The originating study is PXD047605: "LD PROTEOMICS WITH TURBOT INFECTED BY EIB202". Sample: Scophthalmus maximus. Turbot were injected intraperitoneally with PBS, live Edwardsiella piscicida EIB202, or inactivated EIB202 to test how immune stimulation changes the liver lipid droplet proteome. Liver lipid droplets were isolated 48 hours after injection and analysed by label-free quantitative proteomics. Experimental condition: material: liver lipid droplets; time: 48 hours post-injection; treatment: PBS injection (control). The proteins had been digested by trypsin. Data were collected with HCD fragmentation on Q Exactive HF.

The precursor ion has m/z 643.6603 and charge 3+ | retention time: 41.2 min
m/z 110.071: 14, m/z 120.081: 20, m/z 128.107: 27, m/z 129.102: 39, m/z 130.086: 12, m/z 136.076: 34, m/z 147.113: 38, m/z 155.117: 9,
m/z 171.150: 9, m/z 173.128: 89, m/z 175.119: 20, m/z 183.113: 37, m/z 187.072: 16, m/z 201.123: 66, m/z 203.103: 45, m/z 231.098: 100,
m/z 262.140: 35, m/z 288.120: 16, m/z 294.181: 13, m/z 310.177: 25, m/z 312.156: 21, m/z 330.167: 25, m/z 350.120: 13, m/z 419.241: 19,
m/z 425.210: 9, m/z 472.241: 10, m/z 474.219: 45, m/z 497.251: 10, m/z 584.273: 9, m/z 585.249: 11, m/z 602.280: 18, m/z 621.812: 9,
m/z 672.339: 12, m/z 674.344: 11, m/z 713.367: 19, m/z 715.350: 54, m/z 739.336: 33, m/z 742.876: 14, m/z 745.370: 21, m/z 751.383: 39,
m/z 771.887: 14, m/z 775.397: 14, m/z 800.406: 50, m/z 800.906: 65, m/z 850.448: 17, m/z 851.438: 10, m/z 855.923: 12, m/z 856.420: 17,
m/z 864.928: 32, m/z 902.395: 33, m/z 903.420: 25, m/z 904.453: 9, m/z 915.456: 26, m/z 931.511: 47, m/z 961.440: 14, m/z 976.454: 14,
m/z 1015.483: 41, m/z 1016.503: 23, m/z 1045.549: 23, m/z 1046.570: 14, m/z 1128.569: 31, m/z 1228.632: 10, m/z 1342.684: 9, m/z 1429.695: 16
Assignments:
ion	m/z
H immonium	110.071
y1-H2O	129.102
y1-NH3	130.086
Y immonium	136.076
y1	147.113
a2	173.128
b2-H2O	183.113
internal-EG	187.072
b2	201.123
internal-TE-CO	203.103
internal-TE	231.098
y2	262.140
internal-TEG	288.120
b3-H2O	312.156
b3	330.167
y4	474.219
y5-H2O	584.273
y5-NH3	585.249
y5	602.280
y12++	715.350
y6	739.336
y13++	771.887
y14++	800.406
y14++ M+1	800.906
y15-H2O++	855.923
y15-NH3++	856.420
y15++	864.928
y7	902.395
y16++	915.456
y8	1015.483
y9	1128.569
y12	1429.695
Shortlist: {"VTEGLSDVILYHQPDDK": 0.99}
Modifications: none; Precursor mass error: +3.3 ppm; Explained intensity: 67%; Backbone bonds with an ion: 13 of 16